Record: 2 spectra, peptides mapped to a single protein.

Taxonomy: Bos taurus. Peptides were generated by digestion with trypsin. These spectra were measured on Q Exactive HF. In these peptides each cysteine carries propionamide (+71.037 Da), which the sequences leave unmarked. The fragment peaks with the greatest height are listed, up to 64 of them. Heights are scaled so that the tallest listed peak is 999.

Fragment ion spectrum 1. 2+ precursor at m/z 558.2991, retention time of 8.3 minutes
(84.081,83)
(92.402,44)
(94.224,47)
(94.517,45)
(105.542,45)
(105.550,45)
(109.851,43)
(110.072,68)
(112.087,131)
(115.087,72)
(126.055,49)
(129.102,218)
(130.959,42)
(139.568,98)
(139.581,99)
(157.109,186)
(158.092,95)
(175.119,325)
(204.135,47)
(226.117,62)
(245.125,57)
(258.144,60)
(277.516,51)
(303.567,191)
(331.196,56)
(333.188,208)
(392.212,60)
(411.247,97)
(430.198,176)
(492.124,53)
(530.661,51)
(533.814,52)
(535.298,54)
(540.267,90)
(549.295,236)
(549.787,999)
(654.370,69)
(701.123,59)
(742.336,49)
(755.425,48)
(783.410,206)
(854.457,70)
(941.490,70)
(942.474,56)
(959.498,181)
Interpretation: RQQLQEASR
Est. probability: 98%
Fragment assignments: 112.09 Imm-R-NH3; 157.11 y1-H2O; 158.09 y1-NH3; 175.12 y1; 245.13 y2-NH3; 333.19 y3; 392.21 b6++; 549.30 precursor-H2O++; 549.79 precursor-NH3++; 654.37 b5; 755.43 a6; 783.41 b6; 854.46 b7; 941.49 b8; 942.47 y8-NH3; 959.50 y8

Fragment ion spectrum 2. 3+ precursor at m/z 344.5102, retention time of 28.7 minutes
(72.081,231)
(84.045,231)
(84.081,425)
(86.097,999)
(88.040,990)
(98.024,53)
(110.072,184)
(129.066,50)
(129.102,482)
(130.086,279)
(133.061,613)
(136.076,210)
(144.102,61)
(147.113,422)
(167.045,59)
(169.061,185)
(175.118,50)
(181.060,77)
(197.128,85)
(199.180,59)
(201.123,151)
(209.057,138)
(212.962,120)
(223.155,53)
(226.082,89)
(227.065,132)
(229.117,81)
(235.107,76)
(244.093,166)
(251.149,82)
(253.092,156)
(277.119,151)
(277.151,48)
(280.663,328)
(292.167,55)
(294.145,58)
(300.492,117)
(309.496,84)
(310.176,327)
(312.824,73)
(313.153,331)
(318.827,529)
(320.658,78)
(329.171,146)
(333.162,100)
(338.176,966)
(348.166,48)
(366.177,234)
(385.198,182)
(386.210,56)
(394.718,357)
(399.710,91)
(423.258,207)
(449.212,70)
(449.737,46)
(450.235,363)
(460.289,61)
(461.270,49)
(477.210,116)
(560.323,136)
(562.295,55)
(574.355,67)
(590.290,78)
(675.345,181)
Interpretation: DQLDHIYK
Est. probability: 99%
Fragment assignments: 84.05 Imm-Q-NH3; 84.08 Imm-K-NH3; 86.10 Imm-L/I; 88.04 a1; 110.07 Imm-H; 129.10 y1-H2O; 130.09 y1-NH3; 136.08 Imm-Y; 147.11 y1; 201.12 LD-CO internal; 223.16 HI-CO internal; 226.08 b2-H2O; 227.07 b2-NH3; 229.12 LD internal; 244.09 b2; 251.15 HI internal; 253.09 DH internal; 280.66 y4++; 292.17 y2-H2O; 310.18 y2; 329.17 y5-H2O++; 338.18 y5++; 366.18 LDH internal; 394.72 y6++; 423.26 y3; 450.24 y7-NH3++; 560.32 y4; 675.35 y5

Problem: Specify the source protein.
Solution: Clustered mitochondria protein homolog (CLUH, A0A3Q1LJJ5).